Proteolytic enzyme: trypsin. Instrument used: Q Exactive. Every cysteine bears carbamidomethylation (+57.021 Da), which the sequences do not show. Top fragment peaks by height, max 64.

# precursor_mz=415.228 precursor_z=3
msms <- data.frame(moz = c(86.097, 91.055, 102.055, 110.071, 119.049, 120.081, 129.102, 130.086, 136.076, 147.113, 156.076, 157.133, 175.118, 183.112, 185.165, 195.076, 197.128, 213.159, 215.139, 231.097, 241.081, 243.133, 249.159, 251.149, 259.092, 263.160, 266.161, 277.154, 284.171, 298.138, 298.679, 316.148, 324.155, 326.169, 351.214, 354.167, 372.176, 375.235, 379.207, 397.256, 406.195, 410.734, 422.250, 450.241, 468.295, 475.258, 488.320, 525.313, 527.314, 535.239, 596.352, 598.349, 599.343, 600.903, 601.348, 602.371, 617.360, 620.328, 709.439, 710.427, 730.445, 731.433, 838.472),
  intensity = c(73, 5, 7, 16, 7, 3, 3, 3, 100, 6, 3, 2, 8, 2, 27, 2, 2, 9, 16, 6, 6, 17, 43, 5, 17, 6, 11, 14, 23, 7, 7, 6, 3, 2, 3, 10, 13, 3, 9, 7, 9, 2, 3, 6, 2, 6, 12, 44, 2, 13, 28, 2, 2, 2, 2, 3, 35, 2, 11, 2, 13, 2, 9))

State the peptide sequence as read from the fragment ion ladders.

From precursor m/z 415.228 and charge 3+, the neutral mass comes to 1242.662 Da.

With water plus a proton (19.018) as the starting point, the y ladder from the C-terminus reads:
y1 147.113: +128.095 = K
y2 284.171: +137.058 = H
y3 397.256: +113.085 = L/I
y4 468.295: +71.039 = A
y5 525.313: +57.018 = G
y6 596.352: +71.039 = A
y7 709.439: +113.087 = L/I
y8 838.472: +129.033 = E
From the end of the y ladder to the whole peptide (MH+): 405.20 = residues left unassigned

b ladder as read from the N-terminus, with a proton (1.007) as the base:
b2 277.154: +276.147 = a gap, perhaps L/I + Y
b3 406.195: +129.041 = E
b4 535.239: +129.044 = E

The steps fix [gap 276.147]EELAGALHK, where a mass stands for residues that they leave open. Each L may be isoleucine.

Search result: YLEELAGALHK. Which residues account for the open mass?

276.147 Da is YL, whose residues add up to 276.147.
The peptide's calculated mass is 1242.661 Da.

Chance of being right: 99%
Matched peaks: 86.097 (imm L/I); 102.055 (imm E); 110.071 (imm H); 129.102 (y1-H2O); 130.086 (y1-NH3); 136.076 (imm Y); 147.113 (y1); 215.139 (int. LE-CO); 231.097 (int. EE-CO); 241.081 (int. EE-H2O); 243.133 (int. LE); 249.159 (a2); 251.149 (int. LH); 259.092 (int. EE); 263.160 (y5(2+)); 266.161 (y2-H2O); 277.154 (b2); 284.171 (y2); 298.679 (y6(2+)); 354.167 (int. LEE-H2O); 372.176 (int. LEE); 379.207 (int. GALH); 397.256 (y3); 406.195 (b3); 410.734 (y8-H2O(2+)); 468.295 (y4); 475.258 (y9-H2O(2+)); 525.313 (y5); 535.239 (b4); 596.352 (y6); 709.439 (y7); 838.472 (y8)
Probable co-eluting peptide: VLELSLR, charge 2, m/z 415.26; its peaks: 175.118 (y1); 213.159 (b2); 375.235 (y3); 488.320 (y4); 617.360 (y5); 730.445 (y6)